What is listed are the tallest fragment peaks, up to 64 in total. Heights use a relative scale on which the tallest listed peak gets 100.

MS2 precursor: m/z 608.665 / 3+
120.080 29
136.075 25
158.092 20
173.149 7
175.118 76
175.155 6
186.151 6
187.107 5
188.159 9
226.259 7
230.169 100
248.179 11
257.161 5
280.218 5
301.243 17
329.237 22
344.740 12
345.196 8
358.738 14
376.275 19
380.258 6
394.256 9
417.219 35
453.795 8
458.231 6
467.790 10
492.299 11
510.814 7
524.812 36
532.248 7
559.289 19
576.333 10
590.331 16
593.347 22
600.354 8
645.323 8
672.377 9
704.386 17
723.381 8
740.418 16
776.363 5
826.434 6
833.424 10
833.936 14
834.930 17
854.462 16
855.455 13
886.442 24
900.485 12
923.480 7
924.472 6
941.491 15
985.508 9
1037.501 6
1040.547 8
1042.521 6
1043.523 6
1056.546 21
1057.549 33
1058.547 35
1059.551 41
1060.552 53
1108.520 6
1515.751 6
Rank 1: [+229.1629]-K[+229.1629]EAFNMIDQNR (near certain, 99%)
Modifications: a TMT 6/10/11-plex tag on the N-terminus and a TMT 6/10/11-plex tag on K1; Chemical formula: C73[13C]8H132N20[15N]2O23S; Calculated mass: 1822.9765 Da; Share of listed intensity explained: 36%; Bond coverage: 8 of 10; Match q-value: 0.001; Cleavage: one end was not made by the enzyme; Stretches of unproven order: K1-E2, Q9-N10
Explained peaks: intact tag (230.169), y1 (175.118), b5++ (524.812), y3 (417.219), Imm-F (120.080), y1-NH3 (158.092), b8++ (704.386), b6++ (590.331), b2++ (358.738), b4++ (467.790), b3++ (394.256), y4 (532.248), y9 (1108.520), y6 (776.363)

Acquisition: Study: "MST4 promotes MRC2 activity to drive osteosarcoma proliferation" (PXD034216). Material from Homo sapiens was analysed. Sample conditions: strain: SaOS-2; material: osteosarcoma cells; tmt mix: MST4 overexpression and empty vector control, three replicates each. Enzyme: trypsin. The peptide ions were fragmented by HCD; the mass spectrometer was Orbitrap Fusion.